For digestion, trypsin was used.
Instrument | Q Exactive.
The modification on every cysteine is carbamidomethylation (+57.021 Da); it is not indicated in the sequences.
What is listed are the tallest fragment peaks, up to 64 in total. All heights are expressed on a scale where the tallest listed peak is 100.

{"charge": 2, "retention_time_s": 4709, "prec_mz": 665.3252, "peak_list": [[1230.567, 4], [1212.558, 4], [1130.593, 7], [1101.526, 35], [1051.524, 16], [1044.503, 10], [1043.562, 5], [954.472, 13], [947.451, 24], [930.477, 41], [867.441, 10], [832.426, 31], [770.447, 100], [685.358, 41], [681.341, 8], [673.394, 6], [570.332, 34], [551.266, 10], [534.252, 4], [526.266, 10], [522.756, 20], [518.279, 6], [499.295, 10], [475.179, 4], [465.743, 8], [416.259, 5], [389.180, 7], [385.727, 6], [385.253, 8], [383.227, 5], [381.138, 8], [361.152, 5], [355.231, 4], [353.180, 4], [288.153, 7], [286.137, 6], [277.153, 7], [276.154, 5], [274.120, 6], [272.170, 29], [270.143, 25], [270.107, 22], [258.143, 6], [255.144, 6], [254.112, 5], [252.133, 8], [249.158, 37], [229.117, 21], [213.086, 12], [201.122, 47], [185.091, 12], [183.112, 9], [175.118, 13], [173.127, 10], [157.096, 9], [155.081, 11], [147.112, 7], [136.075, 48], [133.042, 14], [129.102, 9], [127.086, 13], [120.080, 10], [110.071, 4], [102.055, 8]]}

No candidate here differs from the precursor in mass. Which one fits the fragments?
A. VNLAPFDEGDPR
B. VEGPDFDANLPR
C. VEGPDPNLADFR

Candidate B. b and y ions with a match: 3 for A, 15 for B and 10 for C.

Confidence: confident, 99%
Fragment assignments: 201.122 a2 | 685.358 y6 | 1101.526 y10 | 570.332 y5 | 832.426 y7 | 272.170 y2 | 947.451 y8 | 270.107 int(GPD) | 229.117 b2 | 522.756 y9 2+ | 175.118 y1 | 499.295 y4 | 1044.503 y9 | 551.266 y10 2+ | 120.080 imm F | 385.253 y3 | 102.055 imm E | 255.144 y2-NH3 | 286.137 b3 | 258.143 a3 | 1230.567 y11 | 475.179 int(PDFD) | 1212.558 y11-H2O